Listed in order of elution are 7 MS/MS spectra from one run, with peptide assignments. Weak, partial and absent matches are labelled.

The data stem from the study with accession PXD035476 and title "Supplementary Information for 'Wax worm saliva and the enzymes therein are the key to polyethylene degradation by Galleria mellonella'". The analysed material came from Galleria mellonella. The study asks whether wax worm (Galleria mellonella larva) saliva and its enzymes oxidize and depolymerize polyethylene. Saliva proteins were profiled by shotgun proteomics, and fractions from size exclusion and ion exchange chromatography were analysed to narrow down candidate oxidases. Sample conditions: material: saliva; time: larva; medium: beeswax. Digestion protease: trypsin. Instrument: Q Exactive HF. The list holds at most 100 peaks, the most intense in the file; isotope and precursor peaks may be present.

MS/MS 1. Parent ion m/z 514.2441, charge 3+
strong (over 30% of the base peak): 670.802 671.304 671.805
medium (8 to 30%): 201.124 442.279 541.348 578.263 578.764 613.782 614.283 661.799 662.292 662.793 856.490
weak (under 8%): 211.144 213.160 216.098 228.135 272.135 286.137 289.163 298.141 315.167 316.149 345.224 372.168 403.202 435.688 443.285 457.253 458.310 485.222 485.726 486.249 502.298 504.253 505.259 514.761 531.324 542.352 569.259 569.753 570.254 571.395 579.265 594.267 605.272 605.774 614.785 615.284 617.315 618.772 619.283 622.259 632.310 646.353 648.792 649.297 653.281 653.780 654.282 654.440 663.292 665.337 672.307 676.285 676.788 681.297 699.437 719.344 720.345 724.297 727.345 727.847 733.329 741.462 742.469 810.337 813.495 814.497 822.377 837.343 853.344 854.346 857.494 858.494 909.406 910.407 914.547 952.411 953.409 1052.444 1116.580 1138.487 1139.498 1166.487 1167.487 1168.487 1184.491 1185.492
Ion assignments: 289.163 y2 +NR, 403.202 y3 +N, 504.253 y4 +T, 632.310 y5 +Q, 719.344 y6 +S, 435.688 y7++ +E[Cation:Na], 485.222 y8++ +V, 578.263 y9++ +W, 613.782 y10++ +A, 670.802 y11++ +N, 727.345 y12++ +I, 201.124 b2 +SI, 315.167 b3 +N, 822.377 b7, 909.406 b8 +S, 272.135 y2-NH3, 853.344 y7-NH3, 952.411 y8-NH3, 1138.487 y9-NH3, 569.259 y9-H2O++, 569.753 y9-NH3++, 605.272 y10-NH3++, 661.799 y11-H2O++, 662.292 y11-NH3++, 298.141 b3-NH3, 216.098 internal-SQ, 228.135 internal-IN, 372.168 internal-NAW, 485.726 y8++ 13C, 505.259 y4 13C, 570.254 y9-NH3++ 13C, 578.764 y9++ 13C, 579.265 y9++ 13C2, 605.774 y10-NH3++ 13C, 614.283 y10++ 13C, 614.785 y10++ 13C2, 615.284 y10++ 13C3, 662.793 y11-NH3++ 13C, 663.292 y11-NH3++ 13C2, 671.304 y11++ 13C, 671.805 y11++ 13C2, 672.307 y11++ 13C3, 720.345 y6 13C, 727.847 y12++ 13C, 854.346 y7-NH3 13C, 910.407 b8 13C, 953.409 y8-NH3 13C, 1139.498 y9-NH3 13C
What it could be:
#1 SINAWVESQTNNR with a sodium ion in place of a proton (+21.982 Da); the site is not settled (prob. 0.90)

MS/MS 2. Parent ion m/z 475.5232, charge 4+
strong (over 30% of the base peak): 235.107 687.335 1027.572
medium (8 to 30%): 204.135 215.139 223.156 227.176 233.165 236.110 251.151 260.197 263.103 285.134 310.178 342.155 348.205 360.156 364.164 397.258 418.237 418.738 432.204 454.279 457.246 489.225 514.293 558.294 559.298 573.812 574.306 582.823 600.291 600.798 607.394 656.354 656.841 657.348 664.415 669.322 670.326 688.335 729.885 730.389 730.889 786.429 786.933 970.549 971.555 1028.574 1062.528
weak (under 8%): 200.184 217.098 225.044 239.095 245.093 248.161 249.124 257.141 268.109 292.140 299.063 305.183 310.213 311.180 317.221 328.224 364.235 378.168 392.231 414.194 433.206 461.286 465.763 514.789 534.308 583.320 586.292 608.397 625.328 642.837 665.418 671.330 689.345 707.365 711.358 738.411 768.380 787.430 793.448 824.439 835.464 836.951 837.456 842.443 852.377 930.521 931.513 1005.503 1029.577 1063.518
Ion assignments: 204.135 y1 +K[Carbamidomethyl], 317.221 y2 +I, 454.279 y3 +H, 664.415 y5 +PI, 930.521 y7 +HE, 465.763 y7++, 1027.572 y8 +P, 514.293 y8++, 582.823 y9++ +H, 656.354 y10++ +F, 729.885 y11++ +F, 786.429 y12++ +L, 836.951 y13++ +T, 227.176 b2 +LL, 328.224 b3 +T, 457.246 y7-NH3++, 573.812 y9-H2O++, 574.306 y9-NH3++, 310.213 b3-H2O, 348.205 internal-PIH, 364.164 internal-PHE, 364.235 internal-IHI, 432.204 internal-FFH, 461.286 internal-PIHI, 711.358 internal-PHEPIH, 433.206 internal-FFH 13C, 514.789 y8++ 13C, 583.320 y9++ 13C, 665.418 y5 13C, 730.389 y11++ 13C, 730.889 y11++ 13C2, 786.933 y12++ 13C, 787.430 y12++ 13C2, 837.456 y13++ 13C, 1028.574 y8 13C, 1029.577 y8 13C2
What it could be:
#1 LLTLFFHPHEPIHIK[Carbamidomethyl] (prob. 0.35)
#2 LLTLFFHPHEPIH[Carbamidomethyl]IK (prob. 0.30)

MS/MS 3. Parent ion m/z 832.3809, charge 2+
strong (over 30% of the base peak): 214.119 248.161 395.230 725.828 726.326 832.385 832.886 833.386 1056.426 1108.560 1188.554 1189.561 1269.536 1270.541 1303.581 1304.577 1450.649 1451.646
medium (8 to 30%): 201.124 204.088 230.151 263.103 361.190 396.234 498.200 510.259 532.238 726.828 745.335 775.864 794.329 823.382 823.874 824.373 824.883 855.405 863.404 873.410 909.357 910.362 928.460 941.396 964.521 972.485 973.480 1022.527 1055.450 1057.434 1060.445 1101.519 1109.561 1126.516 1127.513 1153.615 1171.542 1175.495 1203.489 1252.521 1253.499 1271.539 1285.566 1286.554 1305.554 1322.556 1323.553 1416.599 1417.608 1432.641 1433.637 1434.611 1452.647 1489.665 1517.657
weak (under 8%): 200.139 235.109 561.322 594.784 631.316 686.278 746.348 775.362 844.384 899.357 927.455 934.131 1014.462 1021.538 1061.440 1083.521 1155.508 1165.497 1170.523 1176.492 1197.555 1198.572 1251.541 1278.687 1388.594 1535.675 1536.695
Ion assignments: none made
What it could be: unidentified

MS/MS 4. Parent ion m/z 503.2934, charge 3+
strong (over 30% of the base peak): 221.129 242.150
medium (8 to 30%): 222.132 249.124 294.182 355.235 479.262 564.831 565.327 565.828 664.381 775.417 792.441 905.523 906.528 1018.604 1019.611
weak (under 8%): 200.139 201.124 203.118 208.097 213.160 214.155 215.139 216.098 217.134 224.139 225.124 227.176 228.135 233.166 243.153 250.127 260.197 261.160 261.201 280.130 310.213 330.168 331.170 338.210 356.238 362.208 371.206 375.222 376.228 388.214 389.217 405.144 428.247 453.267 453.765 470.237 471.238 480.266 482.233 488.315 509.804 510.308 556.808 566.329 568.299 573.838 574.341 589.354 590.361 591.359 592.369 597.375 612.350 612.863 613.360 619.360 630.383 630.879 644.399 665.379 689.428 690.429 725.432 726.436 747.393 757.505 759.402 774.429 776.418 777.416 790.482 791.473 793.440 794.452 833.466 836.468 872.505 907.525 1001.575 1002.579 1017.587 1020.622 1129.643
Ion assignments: 294.182 y2 +FK, 479.262 y4 +GQ, 664.381 y5 +K[Carbamidomethyl], 792.441 y6 +Q, 905.523 y7 +L, 453.267 y7++, 1018.604 y8 +L, 509.804 y8++, 573.838 y9++ +Q, 630.383 y10++ +L, 249.124 b2 +TF, 362.208 b3 +L, 775.417 y6-NH3, 388.214 y6-NH3++, 1001.575 y8-NH3, 1129.643 y9-NH3, 565.327 y9-NH3++, 221.129 a2, 214.155 internal-LQ-CO, 227.176 internal-LL, 233.166 internal-FL-CO, 242.150 internal-LQ, 261.160 internal-FL, 355.235 internal-LQL, 371.206 internal-QK[Carbamidomethyl]G, 389.217 internal-FLQ, 222.132 a2 13C, 243.153 internal-LQ 13C, 250.127 b2 13C, 356.238 internal-LQL 13C, 453.765 y7++ 13C, 480.266 y4 13C, 510.308 y8++ 13C, 565.828 y9-NH3++ 13C, 566.329 y9-NH3++ 13C2, 574.341 y9++ 13C, 630.879 y10++ 13C, 665.379 y5 13C, 776.418 y6-NH3 13C, 777.416 y6-NH3 13C2, 793.440 y6 13C, 906.528 y7 13C, 907.525 y7 13C2, 1002.579 y8-NH3 13C, 1019.611 y8 13C, 1020.622 y8 13C2
What it could be:
#1 TFLQLLQK[Carbamidomethyl]GQFK (prob. 0.75)

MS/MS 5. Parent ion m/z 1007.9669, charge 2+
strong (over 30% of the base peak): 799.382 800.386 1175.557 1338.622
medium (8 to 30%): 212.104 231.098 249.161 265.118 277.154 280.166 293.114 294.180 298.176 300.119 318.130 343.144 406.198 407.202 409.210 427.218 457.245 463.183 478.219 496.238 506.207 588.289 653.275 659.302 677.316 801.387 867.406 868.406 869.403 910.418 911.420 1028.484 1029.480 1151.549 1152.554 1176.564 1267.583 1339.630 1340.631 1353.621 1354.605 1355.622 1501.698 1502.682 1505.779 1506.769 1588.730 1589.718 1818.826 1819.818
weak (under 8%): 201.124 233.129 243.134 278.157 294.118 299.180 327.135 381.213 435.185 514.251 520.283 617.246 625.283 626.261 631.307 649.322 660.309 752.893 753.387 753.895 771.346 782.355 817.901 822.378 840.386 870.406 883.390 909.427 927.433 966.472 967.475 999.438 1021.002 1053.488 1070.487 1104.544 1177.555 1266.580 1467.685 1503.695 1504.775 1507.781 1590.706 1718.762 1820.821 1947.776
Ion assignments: 294.180 y2 +FK, 457.245 y3 +Y, 588.289 y4 +M, 799.382 y6 +PN, 927.433 y7 +Q, 1028.484 y8 +T, 1175.557 y9 +F, 1338.622 y10 +Y, 1501.698 y11 +Y, 1588.730 y12 +S, 1818.826 y14 +TE, 298.176 b3 +PVT, 427.218 b4 +E, 514.251 b5 +S, 677.316 b6 +Y, 840.386 b7 +Y, 277.154 y2-NH3, 782.355 y6-NH3, 910.418 y7-NH3, 280.166 b3-H2O, 409.210 b4-H2O, 496.238 b5-H2O, 659.302 b6-H2O, 822.378 b7-H2O, 1070.487 b9-H2O, 649.322 a6, 999.438 p-NH3++, 201.124 internal-VT, 212.104 internal-PN, 231.098 internal-TE, 300.119 internal-TES-H2O, 318.130 internal-TES, 327.135 internal-YY, 343.144 internal-PNM, 506.207 internal-PNMY, 653.275 internal-PNMYF, 278.157 y2-NH3 13C, 299.180 b3 13C, 660.309 b6-H2O 13C, 800.386 y6 13C, 801.387 y6 13C2, 911.420 y7-NH3 13C, 1029.480 y8 13C, 1176.564 y9 13C, 1339.630 y10 13C, 1340.631 y10 13C2, 1819.818 y14 13C, 1820.821 y14 13C2
What it could be:
#1 PVTESYYFTQPNMYFK (prob. 0.99)
Modifications: none; Share of listed intensity explained: 62%; Bonds covered: 12 of 15; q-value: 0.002; Species: Galleria mellonella

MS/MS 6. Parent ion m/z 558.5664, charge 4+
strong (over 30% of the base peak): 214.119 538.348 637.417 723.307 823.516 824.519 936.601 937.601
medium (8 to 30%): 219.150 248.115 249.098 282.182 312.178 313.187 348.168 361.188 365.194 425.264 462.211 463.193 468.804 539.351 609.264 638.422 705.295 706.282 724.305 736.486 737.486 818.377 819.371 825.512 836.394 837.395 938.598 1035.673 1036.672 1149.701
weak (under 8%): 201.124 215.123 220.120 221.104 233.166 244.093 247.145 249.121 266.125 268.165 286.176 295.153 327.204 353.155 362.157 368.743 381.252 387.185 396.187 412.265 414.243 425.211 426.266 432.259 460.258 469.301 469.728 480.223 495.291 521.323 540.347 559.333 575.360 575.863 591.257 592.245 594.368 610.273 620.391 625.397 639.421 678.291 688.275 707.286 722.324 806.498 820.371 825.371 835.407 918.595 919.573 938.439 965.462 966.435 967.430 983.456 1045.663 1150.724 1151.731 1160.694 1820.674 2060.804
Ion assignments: 312.178 y2 +HR, 425.264 y3 +L, 538.348 y4 +I, 637.417 y5 +V, 736.486 y6 +V, 368.743 y6++, 823.516 y7 +S, 412.265 y7++, 936.601 y8 +L, 468.804 y8++, 1035.673 y9 +V, 1149.701 y10 +N, 575.360 y10++, 266.125 b2 +QH, 365.194 b3 +V, 480.223 b4 +N[Deamidated], 609.264 b5 +E, 723.307 b6 +N, 362.157 b6++, 836.394 b7 +L, 983.456 b8 +F, 295.153 y2-NH3, 521.323 y4-NH3, 620.391 y5-NH3, 806.498 y7-NH3, 918.595 y8-H2O, 919.573 y8-NH3, 248.115 b2-H2O, 249.098 b2-NH3, 348.168 b3-NH3, 462.211 b4-H2O, 463.193 b4-NH3, 591.257 b5-H2O, 705.295 b6-H2O, 706.282 b6-NH3, 353.155 b6-H2O++, 818.377 b7-H2O, 819.371 b7-NH3, 966.435 b8-NH3, 201.124 internal-LS, 214.119 internal-VN, 219.150 internal-FV-CO, 244.093 internal-EN, 247.145 internal-FV, 268.165 internal-SVV-H2O, 286.176 internal-SVV, 313.187 internal-VNV, 327.204 internal-NVL, 361.188 internal-FVN, 460.258 internal-FVNV, 215.123 internal-VN 13C, 249.121 b2-H2O 13C, 426.266 y3 13C, 469.301 y8++ 13C, 539.351 y4 13C, 575.863 y10++ 13C, 610.273 b5 13C, 638.422 y5 13C, 639.421 y5 13C2, 707.286 b6-NH3 13C, 724.305 b6 13C, 737.486 y6 13C, 820.371 b7-NH3 13C, 824.519 y7 13C, 837.395 b7 13C, 937.601 y8 13C, 938.598 y8 13C2, 967.430 b8-NH3 13C, 1036.672 y9 13C
What it could be:
#1 QHVN[Deamidated]ENLFVNVLSVVILHR (prob. 0.98)
Modifications: deamidation on N4; Share of listed intensity explained: 87%; Bonds covered: 16 of 18; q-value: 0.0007

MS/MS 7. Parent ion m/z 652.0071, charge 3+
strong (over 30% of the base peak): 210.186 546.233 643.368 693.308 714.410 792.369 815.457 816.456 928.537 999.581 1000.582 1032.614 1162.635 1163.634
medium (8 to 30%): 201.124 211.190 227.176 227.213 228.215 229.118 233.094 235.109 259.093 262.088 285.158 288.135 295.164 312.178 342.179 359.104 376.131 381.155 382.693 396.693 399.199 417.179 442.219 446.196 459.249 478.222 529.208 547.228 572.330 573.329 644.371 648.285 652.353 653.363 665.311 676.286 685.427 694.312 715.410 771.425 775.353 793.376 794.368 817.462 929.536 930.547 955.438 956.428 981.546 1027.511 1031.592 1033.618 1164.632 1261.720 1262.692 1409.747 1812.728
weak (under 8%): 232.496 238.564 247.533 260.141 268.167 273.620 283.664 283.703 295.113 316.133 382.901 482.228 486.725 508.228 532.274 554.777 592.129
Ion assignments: 312.178 y2 +HR, 459.249 y3 +F, 572.330 y4 +I, 643.368 y5 +A, 714.410 y6 +A, 815.457 y7 +T, 928.537 y8 +L, 999.581 y9 +A, 1162.635 y10 +Y, 1261.720 y11 +V, 285.158 b2 +[Carbamidomethyl]-IN, 342.179 b3 +G, 399.199 b4 +G, 546.233 b5 +M[Oxidation], 693.308 b6 +F, 792.369 b7 +V, 955.438 b8 +Y, 442.219 y3-NH3, 529.208 b5-NH3, 676.286 b6-NH3, 775.353 b7-NH3, 665.311 a6, 235.109 internal-YA, 262.088 internal-GGM[Oxidation], 295.113 internal-M[Oxidation]F, 376.131 internal-NGGM[Oxidation], 573.329 y4 13C, 644.371 y5 13C, 694.312 b6 13C, 715.410 y6 13C, 793.376 b7 13C, 816.456 y7 13C, 817.462 y7 13C2, 929.536 y8 13C, 930.547 y8 13C2, 1000.582 y9 13C, 1163.634 y10 13C, 1164.632 y10 13C2
What it could be:
#1 [Carbamidomethyl]-INGGM[Oxidation]FVYALTAAIFHR (prob. 0.70)